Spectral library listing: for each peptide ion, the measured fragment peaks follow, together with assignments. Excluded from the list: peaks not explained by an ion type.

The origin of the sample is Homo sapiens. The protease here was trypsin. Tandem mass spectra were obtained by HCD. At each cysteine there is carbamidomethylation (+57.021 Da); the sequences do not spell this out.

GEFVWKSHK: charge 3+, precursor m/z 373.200
102.055(41%) <imm(E)>
110.072(39%) <imm(H)>
120.081(100%) <imm(F)>
129.102(84%) <y1-18>
130.086(45%) <y1-17>
147.113(74%) <y1>
159.076(82%) <a2>
159.091(33%) <imm(W)>
187.071(32%) <b2>
219.149(65%) <int. FV-28>
225.098(14%) <int. SH>
247.144(12%) <int. FV>
284.171(8%) <y2>
334.188(9%) <y5-18(2+)>
343.192(27%) <y5(2+)>
353.193(11%) <y3-18>
371.203(26%) <y3>
392.726(18%) <y6(2+)>
433.203(8%) <b4>
457.255(9%) <y7-18(2+)>
466.264(30%) <y7(2+)>
499.298(19%) <y4>
521.775(9%) <y8-18(2+)>
539.272(8%) <int. WKSH>
667.367(11%) <y5-18>
685.377(55%) <y5>
784.443(9%) <y6>
How sure: near certain

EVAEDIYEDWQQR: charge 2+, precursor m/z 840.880
102.055(13%) <a1>
136.076(65%) <imm(Y)>
175.119(48%) <y1>
201.087(23%) <int. AE>
201.123(100%) <a2>
211.108(17%) <b2-18>
229.118(18%) <b2>
249.160(49%) <int. IY-28>
277.154(46%) <int. IY>
316.113(52%) <int. AED>
431.230(13%) <y3>
617.316(61%) <y4>
732.348(24%) <y5>
861.384(43%) <y6>
1024.447(75%) <y7>
1137.519(24%) <y8>
1452.634(14%) <y11>
How sure: near certain